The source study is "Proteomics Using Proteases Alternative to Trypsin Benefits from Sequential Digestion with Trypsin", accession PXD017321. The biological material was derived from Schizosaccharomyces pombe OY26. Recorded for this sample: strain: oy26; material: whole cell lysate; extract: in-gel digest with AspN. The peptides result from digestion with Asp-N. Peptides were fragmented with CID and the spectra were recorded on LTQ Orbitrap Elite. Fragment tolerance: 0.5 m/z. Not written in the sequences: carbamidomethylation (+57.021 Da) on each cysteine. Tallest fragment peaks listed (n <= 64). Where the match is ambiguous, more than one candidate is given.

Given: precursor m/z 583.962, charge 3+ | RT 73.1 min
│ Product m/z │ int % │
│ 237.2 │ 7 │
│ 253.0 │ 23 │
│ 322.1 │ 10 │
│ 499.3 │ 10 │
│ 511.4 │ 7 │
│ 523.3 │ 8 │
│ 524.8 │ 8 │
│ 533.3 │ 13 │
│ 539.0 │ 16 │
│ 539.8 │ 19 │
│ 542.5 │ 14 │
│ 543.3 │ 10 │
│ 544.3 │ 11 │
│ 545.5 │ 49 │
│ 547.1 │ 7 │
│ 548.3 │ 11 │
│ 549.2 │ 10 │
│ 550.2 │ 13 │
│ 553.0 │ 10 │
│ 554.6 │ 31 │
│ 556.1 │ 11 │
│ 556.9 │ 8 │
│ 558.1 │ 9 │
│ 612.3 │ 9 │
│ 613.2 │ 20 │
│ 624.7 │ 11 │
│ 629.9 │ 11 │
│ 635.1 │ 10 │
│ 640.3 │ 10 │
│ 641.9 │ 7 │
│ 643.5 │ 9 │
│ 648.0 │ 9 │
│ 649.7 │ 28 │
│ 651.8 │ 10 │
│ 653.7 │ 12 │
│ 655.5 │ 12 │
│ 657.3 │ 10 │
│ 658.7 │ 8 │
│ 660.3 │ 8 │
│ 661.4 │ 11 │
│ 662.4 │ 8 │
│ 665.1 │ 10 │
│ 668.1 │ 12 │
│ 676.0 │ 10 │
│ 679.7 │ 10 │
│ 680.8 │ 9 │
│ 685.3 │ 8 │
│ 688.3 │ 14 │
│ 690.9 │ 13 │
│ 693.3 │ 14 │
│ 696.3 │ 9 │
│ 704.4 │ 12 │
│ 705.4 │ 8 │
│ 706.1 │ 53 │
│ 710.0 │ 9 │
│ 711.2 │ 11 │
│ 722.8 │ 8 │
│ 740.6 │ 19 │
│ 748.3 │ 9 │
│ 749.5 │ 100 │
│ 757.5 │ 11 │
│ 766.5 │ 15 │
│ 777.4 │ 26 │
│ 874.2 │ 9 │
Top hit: DHSWANYVKVNKAFA, secure
Formula: C81H116N22O22; Theoretical neutral mass: 1748.8635 Da; Cleavages seen: 9 of 14; Protein: Putative alpha,alpha-trehalose-phosphate synthase [UDP-forming] 106 kDa subunit (SPAC2E11.16c, O14081); Species: Schizosaccharomyces pombe
Assignments:
mz,ion
749.5,y13++
706.1,y12++
545.5,y14+++
554.6,b14+++
777.4,y7
253.0,b2
533.3,y5-NH3
550.2,y5
711.2,b6
757.5,b13++
322.1,b3-H2O
874.2,b7
237.2,y2
511.4,y9-H2O++